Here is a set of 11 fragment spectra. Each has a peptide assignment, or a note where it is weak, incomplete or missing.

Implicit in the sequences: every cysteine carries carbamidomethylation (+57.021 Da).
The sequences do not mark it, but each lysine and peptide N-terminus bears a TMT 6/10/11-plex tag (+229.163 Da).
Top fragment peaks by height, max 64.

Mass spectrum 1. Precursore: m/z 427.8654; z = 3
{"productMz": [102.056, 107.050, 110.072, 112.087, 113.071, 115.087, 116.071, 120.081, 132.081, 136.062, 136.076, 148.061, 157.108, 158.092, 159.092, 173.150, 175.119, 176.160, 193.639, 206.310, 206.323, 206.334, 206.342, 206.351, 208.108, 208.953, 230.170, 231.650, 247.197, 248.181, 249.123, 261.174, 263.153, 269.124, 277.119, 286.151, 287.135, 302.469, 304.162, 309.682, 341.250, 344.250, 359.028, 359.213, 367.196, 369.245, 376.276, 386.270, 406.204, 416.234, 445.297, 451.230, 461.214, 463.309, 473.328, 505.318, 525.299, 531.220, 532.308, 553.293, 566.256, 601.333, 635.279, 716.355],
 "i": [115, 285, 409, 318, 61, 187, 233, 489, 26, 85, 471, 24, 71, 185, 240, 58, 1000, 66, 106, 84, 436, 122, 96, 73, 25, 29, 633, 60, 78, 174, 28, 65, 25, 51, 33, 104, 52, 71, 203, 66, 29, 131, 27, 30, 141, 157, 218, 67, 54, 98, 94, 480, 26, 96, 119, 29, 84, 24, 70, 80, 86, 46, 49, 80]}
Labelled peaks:
  102.056 E immonium
  112.087 R-NH3 immonium
  120.081 F immonium
  136.076 Y immonium
  157.108 y1-H2O
  158.092 y1-NH3
  175.119 y1
  193.639 b1(2+)
  230.170 whole tag
  286.151 y2-H2O
  287.135 y2-NH3
  304.162 y2
  309.682 b3-H3PO4(2+)
  367.196 b4-H3PO4(2+)
  386.270 b1
  451.230 y3
  532.308 b2-NH3
  566.256 y4
  635.279 y5-H3PO4
Call: RYS[+79.9663]DFER
Reliability: 0.99
Next best: none close
Bond coverage: 5 of 6; Observed mass: 1280.574 Da; Stretches of unproven order: Y2-S3

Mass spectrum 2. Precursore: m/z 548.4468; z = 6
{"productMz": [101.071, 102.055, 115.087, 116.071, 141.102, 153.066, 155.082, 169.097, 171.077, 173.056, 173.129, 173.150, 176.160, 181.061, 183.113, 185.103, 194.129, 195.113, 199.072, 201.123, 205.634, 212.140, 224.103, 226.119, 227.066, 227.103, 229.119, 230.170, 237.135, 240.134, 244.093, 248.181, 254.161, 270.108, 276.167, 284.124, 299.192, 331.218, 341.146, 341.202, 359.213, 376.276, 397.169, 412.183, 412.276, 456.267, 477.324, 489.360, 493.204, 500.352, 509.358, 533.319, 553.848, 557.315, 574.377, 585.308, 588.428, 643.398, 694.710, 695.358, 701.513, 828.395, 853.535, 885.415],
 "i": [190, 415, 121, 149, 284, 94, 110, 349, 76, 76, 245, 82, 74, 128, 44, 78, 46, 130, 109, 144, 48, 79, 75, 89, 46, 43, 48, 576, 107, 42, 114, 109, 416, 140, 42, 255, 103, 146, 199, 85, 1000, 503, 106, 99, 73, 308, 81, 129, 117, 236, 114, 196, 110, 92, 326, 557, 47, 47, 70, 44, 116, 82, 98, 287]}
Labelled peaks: no ion series assigned
Call: no reliable match
Observed mass: 3284.637 Da

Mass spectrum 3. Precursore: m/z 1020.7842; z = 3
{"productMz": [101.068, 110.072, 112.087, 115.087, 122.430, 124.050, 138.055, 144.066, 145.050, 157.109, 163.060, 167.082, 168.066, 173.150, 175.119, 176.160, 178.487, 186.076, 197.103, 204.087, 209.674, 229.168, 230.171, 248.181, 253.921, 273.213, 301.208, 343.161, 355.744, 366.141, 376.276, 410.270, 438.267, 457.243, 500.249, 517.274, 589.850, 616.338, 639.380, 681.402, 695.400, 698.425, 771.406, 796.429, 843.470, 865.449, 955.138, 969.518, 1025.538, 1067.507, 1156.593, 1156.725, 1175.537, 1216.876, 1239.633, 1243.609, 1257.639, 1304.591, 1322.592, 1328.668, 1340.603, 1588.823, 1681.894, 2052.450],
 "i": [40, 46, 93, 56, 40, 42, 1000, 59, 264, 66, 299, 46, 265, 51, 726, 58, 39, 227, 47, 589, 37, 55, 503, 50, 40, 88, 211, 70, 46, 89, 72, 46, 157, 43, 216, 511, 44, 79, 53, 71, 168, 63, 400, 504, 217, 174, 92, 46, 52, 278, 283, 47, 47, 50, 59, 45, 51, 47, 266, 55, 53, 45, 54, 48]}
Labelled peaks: no ion series assigned
Call: unknown
Observed mass: 3059.331 Da

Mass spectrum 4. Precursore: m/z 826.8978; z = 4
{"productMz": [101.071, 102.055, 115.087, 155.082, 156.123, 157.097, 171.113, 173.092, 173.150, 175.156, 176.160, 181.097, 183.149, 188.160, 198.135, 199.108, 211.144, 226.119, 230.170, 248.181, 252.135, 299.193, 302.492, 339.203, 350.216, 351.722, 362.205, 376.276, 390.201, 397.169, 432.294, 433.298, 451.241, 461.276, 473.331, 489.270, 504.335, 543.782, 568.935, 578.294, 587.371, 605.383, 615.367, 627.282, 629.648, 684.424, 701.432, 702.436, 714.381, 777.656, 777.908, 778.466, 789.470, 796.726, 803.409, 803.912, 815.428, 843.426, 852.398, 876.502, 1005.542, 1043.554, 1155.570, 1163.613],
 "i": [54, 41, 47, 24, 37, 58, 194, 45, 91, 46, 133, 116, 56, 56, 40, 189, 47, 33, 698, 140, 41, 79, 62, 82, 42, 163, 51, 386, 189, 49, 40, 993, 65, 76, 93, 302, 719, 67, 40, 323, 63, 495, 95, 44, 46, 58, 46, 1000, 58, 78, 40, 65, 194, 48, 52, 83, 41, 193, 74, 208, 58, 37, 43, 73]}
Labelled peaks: no ion series assigned
Call: unassigned
Observed mass: 3303.562 Da

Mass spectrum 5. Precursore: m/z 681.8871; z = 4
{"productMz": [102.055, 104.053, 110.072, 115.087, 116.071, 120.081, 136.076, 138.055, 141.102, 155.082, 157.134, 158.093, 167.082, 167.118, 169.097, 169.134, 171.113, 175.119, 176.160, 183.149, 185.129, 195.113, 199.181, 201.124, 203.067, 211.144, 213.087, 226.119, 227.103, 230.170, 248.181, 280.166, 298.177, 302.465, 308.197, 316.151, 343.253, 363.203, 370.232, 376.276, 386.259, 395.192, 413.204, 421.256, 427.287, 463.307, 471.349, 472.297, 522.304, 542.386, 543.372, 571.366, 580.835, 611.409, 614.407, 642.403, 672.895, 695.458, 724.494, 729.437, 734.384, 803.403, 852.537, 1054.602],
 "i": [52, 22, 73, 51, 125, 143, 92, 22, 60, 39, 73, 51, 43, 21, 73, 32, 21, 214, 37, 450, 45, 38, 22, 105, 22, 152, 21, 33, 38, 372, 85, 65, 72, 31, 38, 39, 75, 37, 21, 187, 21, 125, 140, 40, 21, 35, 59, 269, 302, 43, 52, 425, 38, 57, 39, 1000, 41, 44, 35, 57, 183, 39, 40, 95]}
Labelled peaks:
  102.055 E immonium
  120.081 F immonium
  141.102 int AP-CO
  157.134 int IA-CO
  158.093 y1-NH3
  169.097 int AP
  171.113 int VA
  175.119 y1
  183.149 int PI-CO
  185.129 int IA
  201.124 int IS
  203.067 int SD
  211.144 int PI
  213.087 int PD
  230.170 whole tag
  280.166 int PIS-H2O
  298.177 int PIS
  316.151 int ISD
  343.253 b1
  413.204 int PISD
  421.256 y3
  471.349 int IK
  472.297 b2
  522.304 y4
  542.386 int AIK
  543.372 a3
  571.366 b3
  580.835 y8-H3PO4(2+)
  614.407 a4
  642.403 b4
  672.895 y10-H3PO4(2+)
  729.437 y11-H3PO4(2+)
  734.384 y6
  803.403 y7-H3PO4
  852.537 b6
  1054.602 b8
Call: LEVAPISDIIAIKS[+79.9663]PDTFVR with an M+2 precursor
Reliability: 0.99
Next best: none close
Bond coverage: 10 of 19; Observed mass: 2723.519 Da (M+2 peak); Stretches of unproven order: P5-I6, S7-D8, I9-S14, P15-D16, F18-V19

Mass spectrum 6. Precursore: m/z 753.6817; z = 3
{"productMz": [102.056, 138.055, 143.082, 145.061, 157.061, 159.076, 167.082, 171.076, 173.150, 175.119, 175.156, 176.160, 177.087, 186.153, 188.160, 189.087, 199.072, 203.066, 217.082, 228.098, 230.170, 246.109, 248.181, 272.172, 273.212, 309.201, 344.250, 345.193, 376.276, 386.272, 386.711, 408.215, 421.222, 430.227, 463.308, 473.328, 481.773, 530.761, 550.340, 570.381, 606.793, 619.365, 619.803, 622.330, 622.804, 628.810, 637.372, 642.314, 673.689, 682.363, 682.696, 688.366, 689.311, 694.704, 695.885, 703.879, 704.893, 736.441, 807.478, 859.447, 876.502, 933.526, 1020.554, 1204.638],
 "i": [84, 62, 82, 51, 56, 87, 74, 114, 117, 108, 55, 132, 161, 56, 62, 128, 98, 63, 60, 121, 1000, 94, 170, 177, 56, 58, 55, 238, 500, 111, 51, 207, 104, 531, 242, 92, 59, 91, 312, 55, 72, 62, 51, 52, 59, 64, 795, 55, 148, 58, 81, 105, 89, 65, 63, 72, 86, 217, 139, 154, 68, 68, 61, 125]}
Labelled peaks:
  145.061 int SG
  189.087 int DT-CO
  199.072 int DT-H2O
  217.082 int DT
  230.170 whole tag
  345.193 b4(2+)
  376.276 y1
  386.711 b5-H2O(2+)
  430.227 b6-H3PO4(2+)
  463.308 y2
  550.340 y3
  619.365 y4-H2O
  637.372 y4
  736.441 y5
  807.478 y6
  859.447 b6-H3PO4
  876.502 y7-H3PO4
  933.526 y8-H3PO4
  1020.554 y9-H3PO4
  1204.638 y11-H3PO4
Call: TSRDTS[+79.9663]PSSGS[+79.9663]AVSSSK
Reliability: 0.55
Next best: TSRDT[+79.9663]SPSSGS[+79.9663]AVSSSK (0.20); TSRDTS[+79.9663]PSS[+79.9663]GSAVSSSK (0.10)
Too few site-determining ions to place the modification firmly.
Observed mass: 2258.023 Da

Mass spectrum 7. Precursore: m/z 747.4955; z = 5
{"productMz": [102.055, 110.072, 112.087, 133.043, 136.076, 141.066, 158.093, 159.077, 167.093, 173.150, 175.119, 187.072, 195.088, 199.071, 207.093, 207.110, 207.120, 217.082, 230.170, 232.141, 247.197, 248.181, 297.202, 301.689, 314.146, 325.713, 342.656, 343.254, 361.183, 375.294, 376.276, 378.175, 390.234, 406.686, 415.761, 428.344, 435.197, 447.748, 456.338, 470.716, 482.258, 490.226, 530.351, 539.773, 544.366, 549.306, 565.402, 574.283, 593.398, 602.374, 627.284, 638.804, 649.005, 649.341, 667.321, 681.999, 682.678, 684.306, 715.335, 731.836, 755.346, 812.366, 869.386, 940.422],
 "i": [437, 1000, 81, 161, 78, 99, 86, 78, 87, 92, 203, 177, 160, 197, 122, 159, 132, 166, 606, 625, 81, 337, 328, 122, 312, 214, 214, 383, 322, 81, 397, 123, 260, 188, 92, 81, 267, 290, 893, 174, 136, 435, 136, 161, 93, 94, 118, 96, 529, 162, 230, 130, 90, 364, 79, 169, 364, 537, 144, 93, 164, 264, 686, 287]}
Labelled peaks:
  102.055 E immonium
  110.072 H immonium
  112.087 R-NH3 immonium
  133.043 C(cam) immonium
  158.093 y1-NH3
  159.077 int GE-CO
  167.093 int HG-CO
  175.119 y1
  187.072 int GE
  195.088 int HG
  199.071 int SE-H2O
  217.082 int SE
  230.170 whole tag
  232.141 y2
  297.202 b3(2+)
  314.146 y5(2+)
  325.713 b4(2+)
  342.656 y6(2+)
  343.254 b1
  361.183 y3
  378.175 y7(2+)
  390.234 b5(2+)
  406.686 y8(2+)
  428.344 a2
  435.197 y9(2+)
  447.748 b6(2+)
  456.338 b2
  470.716 y10(2+)
  482.258 b7-H3PO4(2+)
  490.226 y4
  539.773 b8-H3PO4(2+)
  565.402 a3
  593.398 b3
  627.284 y5
  684.306 y6
  755.346 y7
  812.366 y8
  869.386 y9
  940.422 y10
Call: LIHGEDS[+79.9663]DS[+79.9663]EGEEEGRGSSGCSEAGGAGHEEGR
Reliability: 0.30
Next best: LIHGEDS[+79.9663]DSEGEEEGRGS[+79.9663]SGCSEAGGAGHEEGR (0.20); LIHGEDS[+79.9663]DSEGEEEGRGSS[+79.9663]GCSEAGGAGHEEGR (0.20); LIHGEDS[+79.9663]DSEGEEEGRGSSGCS[+79.9663]EAGGAGHEEGR (0.20)
Too few site-determining ions to place the modification firmly.
Observed mass: 3732.441 Da

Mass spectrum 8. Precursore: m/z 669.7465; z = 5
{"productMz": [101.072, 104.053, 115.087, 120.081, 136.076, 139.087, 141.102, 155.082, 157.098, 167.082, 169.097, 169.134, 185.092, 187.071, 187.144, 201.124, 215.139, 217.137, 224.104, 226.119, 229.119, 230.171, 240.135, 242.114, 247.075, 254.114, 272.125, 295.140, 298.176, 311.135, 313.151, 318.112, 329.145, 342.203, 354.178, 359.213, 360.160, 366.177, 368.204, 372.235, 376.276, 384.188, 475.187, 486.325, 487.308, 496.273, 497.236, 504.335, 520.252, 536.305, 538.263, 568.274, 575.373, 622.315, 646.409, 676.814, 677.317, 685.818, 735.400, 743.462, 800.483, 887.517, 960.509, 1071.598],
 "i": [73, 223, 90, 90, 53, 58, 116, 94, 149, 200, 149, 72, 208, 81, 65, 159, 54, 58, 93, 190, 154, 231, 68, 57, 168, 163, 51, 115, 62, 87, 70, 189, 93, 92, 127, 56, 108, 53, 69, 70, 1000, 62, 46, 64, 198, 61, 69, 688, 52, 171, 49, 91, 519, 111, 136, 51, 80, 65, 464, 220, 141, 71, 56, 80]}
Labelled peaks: no ion series assigned
Call: unassigned
Observed mass: 3343.696 Da

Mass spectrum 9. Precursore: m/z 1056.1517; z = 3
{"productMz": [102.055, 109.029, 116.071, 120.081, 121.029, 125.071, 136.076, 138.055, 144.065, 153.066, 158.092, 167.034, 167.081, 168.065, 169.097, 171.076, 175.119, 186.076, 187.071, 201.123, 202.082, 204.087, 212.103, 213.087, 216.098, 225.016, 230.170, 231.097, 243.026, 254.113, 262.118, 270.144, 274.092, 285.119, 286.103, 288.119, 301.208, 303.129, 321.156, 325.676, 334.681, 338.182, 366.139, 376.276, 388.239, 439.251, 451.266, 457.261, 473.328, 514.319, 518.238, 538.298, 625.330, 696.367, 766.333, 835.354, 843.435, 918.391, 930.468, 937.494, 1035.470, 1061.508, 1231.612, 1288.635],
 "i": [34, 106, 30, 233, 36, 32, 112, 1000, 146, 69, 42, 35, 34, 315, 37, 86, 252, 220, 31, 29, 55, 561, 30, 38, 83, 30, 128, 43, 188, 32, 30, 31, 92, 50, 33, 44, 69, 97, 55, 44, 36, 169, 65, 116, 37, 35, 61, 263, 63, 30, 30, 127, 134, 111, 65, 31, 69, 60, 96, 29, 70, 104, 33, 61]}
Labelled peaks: no ion series assigned
Call: none found
Observed mass: 3165.433 Da

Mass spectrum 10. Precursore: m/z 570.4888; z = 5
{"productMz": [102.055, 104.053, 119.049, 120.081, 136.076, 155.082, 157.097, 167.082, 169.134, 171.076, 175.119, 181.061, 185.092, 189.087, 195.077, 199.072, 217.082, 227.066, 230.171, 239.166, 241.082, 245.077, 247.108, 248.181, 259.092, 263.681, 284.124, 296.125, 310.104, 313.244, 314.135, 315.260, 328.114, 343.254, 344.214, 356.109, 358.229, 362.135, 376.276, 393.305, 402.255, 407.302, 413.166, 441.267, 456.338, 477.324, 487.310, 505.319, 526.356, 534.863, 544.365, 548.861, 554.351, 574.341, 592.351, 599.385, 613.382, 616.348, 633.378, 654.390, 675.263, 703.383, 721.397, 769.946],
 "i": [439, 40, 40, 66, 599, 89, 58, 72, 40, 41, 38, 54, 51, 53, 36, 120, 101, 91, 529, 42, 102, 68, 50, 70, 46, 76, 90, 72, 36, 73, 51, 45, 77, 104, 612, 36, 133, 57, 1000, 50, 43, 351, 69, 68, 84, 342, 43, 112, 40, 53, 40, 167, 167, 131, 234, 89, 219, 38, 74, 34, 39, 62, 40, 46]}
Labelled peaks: no ion series assigned
Call: not identified
Observed mass: 2847.408 Da

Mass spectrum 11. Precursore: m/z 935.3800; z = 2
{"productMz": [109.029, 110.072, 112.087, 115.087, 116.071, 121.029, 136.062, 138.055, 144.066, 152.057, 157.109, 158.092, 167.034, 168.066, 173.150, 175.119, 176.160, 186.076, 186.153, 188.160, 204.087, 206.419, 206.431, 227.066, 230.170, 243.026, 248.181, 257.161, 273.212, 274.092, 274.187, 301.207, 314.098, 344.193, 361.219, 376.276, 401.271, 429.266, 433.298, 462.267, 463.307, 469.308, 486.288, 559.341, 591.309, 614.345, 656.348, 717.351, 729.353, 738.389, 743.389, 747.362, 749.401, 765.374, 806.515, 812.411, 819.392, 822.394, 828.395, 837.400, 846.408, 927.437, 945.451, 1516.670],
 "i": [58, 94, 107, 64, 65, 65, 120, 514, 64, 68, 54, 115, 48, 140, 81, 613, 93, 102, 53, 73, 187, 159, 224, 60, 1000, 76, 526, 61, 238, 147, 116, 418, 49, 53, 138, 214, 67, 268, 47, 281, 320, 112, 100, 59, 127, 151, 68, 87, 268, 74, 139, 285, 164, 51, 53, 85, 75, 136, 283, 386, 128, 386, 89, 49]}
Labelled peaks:
  112.087 R-NH3 immonium
  157.109 y1-H2O
  158.092 y1-NH3
  175.119 y1
  230.170 whole tag
  257.161 y2-NH3
  273.212 a1
  274.187 y2
  301.207 b1
  344.193 y3-NH3
  361.219 y3
  401.271 a2
  429.266 b2
  462.267 y4
  486.288 b3
  591.309 y5
  614.345 b4
  743.389 b5
  747.362 y7-H3PO4
  812.411 b6-H3PO4
  927.437 b7-H3PO4
Call: AQGQES[+79.9663]DSS[+79.9663]ETSVR
Reliability: 0.70
Next best: AQGQES[+79.9663]DS[+79.9663]SETSVR (0.25)
Too few site-determining ions to place the modification firmly.
Observed mass: 1868.745 Da

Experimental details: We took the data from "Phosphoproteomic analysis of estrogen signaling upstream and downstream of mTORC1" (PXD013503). Source organism: Homo sapiens. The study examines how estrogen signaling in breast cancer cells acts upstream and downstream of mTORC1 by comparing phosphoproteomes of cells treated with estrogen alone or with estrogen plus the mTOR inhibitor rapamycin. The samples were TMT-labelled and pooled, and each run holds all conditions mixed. Mass spectrometer: Q Exactive.